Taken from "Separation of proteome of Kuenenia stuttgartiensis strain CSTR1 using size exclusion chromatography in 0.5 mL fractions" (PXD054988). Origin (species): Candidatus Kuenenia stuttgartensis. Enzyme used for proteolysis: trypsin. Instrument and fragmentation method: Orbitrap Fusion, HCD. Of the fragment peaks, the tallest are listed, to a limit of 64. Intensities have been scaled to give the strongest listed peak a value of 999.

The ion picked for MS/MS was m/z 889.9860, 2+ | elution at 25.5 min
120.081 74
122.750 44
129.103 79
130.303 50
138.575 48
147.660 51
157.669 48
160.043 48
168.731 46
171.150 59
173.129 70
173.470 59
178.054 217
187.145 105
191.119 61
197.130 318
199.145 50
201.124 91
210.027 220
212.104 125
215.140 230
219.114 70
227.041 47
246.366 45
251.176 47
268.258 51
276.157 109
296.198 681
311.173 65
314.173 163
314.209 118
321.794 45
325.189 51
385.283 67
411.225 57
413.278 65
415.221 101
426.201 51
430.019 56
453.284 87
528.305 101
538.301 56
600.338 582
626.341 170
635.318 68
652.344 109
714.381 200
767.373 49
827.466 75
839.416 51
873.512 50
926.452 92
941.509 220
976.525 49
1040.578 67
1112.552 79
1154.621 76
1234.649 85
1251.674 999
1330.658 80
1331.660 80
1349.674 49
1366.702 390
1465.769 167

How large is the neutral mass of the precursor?
1777.957 Da. Working: subtract the proton mass 1.00728 from the m/z, then multiply by 2.

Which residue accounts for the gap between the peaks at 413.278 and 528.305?
The gap comes to 115.027. The residue that fits is aspartate (D), residue mass 115.027.

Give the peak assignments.
y2 276.157, y5 600.338, y6 714.381, y7 827.466, y8 941.509, y9 1040.578, y10 1154.621, y11 1251.674, y11^2 626.341, y12 1366.702, y13 1465.769, b2 215.140, b3 314.209, b4 413.278, b5 528.305, y11-NH3 1234.649, y12-NH3 1349.674, b2-H2O 197.130, b3-H2O 296.198, a2 187.145, a4 385.283, int VV-CO 171.150, int TV-CO 173.129, int VV 199.145, int TV 201.124, int PN 212.104, int PNV 311.173, int VVD 314.173, int LNP 325.189, int VVDP 411.225, int TVVD 415.221, int VDPN 426.201, int PNLK 453.284, int PNVNL 538.301, int PNVNLN 652.344

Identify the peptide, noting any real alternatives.
* ITVVDPNVNLNPNLKE: 99%

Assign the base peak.
Assignment for m/z 1251.674: y11, i.e. the last 11 residues (PNVNLNPNLKE), charge 1+.

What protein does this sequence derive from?
S-layer protein (KsCSTR_09970, A0A6G7GLF5, Kuenenia stuttgartiensis), residues 219 to 234.

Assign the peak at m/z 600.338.
The ion observed at m/z 600.338 is y5. It represents the last 5 residues (PNLKE), charge 1+.

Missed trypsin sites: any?
Missed cleavages: 1; C-terminal to K15.